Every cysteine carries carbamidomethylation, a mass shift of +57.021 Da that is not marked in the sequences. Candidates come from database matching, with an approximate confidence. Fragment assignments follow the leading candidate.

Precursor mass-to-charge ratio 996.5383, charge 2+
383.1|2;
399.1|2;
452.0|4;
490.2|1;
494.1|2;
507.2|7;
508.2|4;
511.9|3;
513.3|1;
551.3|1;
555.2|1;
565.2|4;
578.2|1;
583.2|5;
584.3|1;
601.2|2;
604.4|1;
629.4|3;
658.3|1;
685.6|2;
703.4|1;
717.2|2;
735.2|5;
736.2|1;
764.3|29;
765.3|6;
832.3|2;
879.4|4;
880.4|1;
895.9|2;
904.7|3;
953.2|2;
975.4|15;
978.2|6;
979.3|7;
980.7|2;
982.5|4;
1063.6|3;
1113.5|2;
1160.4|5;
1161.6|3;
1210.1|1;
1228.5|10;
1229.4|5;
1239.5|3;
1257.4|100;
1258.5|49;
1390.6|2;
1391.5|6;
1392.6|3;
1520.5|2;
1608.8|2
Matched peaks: 507.2 y3 +YYR(+6.02); 578.2 y4 +A; 764.3 y5 +W; 879.4 y6 +D; 1063.6 y8 +AI; 1160.4 y9 +P; 1257.4 y10 +P; 629.4 y10^2; 1391.5 y11 +K(+6.02); 904.7 y15^2; 735.2 b7; 832.3 b8 +P; 1113.5 b11 +PAI; 1228.5 b12 +D; 975.4 y7-NH3; 1239.5 y10-H2O; 583.2 b6-H2O; 717.2 b7-H2O; 982.5 b10-H2O; 584.3 b6-H2O M+1; 736.2 b7 M+1; 765.3 y5 M+1; 880.4 y6 M+1; 1161.6 y9 M+1; 1229.4 b12 M+1; 1258.5 y10 M+1; 1392.6 y11 M+1
Best candidate: LASLSEK(+6.02)PPAIDWAYYR(+6.02)
Match confidence: secure, 99%
Not ruled out: none
Calculated mass: 1991.0555 Da
Intensity explained: 83%
Bond coverage: 9 of 16
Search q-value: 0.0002
Taxon: Mus musculus
Measured neutral mass: 1991.062 Da

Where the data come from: The sample under study is from Mus musculus. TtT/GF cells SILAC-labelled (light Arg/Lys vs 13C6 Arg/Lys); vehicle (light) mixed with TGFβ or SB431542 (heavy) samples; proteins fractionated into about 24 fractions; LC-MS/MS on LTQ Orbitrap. Sample conditions: strain: TtT/GF; material: cultured cells; silac mix: vehicle (light) and SB431542 TGFβ receptor I inhibitor (heavy); fraction: fraction 11. enzyme=trypsin. Data were collected on LTQ Orbitrap. Low-resolution MS/MS; allow 0.5 m/z on fragment masses.